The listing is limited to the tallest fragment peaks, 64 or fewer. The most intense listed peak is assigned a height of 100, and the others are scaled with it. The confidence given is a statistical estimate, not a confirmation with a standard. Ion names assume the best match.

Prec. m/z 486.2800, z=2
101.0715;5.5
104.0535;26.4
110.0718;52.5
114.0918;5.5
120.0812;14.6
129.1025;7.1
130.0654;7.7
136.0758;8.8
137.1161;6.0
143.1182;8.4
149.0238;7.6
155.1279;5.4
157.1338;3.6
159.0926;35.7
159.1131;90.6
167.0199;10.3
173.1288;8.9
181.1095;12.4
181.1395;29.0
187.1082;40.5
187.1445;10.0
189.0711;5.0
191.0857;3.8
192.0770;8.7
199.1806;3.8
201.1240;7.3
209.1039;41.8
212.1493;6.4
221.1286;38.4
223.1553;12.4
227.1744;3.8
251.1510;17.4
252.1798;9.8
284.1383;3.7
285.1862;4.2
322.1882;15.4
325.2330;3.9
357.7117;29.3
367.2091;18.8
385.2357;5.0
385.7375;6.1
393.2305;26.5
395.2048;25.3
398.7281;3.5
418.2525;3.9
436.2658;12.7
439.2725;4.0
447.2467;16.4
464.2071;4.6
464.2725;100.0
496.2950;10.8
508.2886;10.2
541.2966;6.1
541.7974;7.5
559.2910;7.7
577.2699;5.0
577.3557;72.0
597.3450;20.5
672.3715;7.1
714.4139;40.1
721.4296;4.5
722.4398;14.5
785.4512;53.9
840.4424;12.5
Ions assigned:
y1 +R[Label:13C(6)]: 181.1395
y3 +PW: 464.2725
y4 +L: 577.3557
y5 +H: 714.4139
y5²⁺: 357.7117
y6 +A: 785.4512
y6²⁺: 393.2305
b2 +SV: 187.1082
b4 +AH: 395.2048
b5 +L: 508.2886
y3-NH3: 447.2467
a2: 159.1131
a4: 367.2091
int(AH-CO): 181.1095
int(AH): 209.1039
int(HL-CO): 223.1553
int(HL): 251.1510
int(PW): 284.1383
int(AHL): 322.1882
immonium H: 110.0718
immonium W: 159.0926
Peptide call: SVAHLPWR[Label:13C(6)] (prob. 99%)
Mods: a heavy SILAC label on R8 | Theoretical neutral mass: 970.5444 Da | Matched intensity: 67% | Bond coverage: 5 of 7 | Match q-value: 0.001 | Protein match: Putative lipid scramblase CLPTM1 (CLPTM1, O96005) | Neutral mass: 970.545 Da

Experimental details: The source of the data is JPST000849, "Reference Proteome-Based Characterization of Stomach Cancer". Sample origin: Homo sapiens. Conditions of this sample: strain: SNU-1; material: cells; health: stomach cancer; fraction: fraction 7. The protease used was trypsin. Which instrument and fragmentation? Q Exactive and HCD.